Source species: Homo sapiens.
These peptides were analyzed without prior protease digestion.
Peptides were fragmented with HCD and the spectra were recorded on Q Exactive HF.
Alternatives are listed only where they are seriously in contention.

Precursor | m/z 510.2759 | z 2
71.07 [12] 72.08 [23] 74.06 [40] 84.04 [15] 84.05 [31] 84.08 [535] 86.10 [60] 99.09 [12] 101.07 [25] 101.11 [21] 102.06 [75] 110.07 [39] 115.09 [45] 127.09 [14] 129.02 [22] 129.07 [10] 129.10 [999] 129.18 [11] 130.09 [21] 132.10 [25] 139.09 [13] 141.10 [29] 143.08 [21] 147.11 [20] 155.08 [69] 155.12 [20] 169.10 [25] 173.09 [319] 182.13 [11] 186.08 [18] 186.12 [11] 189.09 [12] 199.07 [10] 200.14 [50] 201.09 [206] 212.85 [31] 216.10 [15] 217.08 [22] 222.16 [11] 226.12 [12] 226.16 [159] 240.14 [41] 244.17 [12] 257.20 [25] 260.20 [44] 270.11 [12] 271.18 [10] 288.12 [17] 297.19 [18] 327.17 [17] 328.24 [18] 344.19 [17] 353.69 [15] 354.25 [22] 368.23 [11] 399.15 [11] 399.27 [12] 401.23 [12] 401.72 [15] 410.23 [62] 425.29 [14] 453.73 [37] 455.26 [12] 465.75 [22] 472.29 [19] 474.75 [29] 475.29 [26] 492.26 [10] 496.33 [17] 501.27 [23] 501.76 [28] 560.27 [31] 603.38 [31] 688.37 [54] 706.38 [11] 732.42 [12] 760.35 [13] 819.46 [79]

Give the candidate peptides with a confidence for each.
AESEKSQKL
Chance of being right: 99%

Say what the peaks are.
84.05 (imm E-H2O) | 84.08 (imm K-NH3) | 86.10 (imm L/I) | 101.07 (imm Q) | 101.11 (imm K) | 102.06 (imm E) | 132.10 (y1+) | 173.09 (a2+) | 201.09 (b2+) | 260.20 (y2+) | 270.11 (b3-H2O+) | 288.12 (b3+) | 344.19 (internal KSQ) | 399.15 (b4-H2O+) | 401.23 (y7-H2O++) | 401.72 (y7-NH3++) | 410.23 (y7++) | 465.75 (y8-H2O++) | 472.29 (internal KSQK) | 474.75 (y8++) | 475.29 (y4+) | 501.27 (prec-H2O++) | 501.76 (prec-NH3++) | 603.38 (y5+) | 760.35 (b7+) | 819.46 (y7+)

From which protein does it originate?
Nuclear mitotic apparatus protein 1 (NUMA1, Q14980), residues 1257 to 1265.

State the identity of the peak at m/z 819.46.
m/z: 819.46 | Ion: y7+ | Description: the last 7 residues (SEKSQKL), charge 1+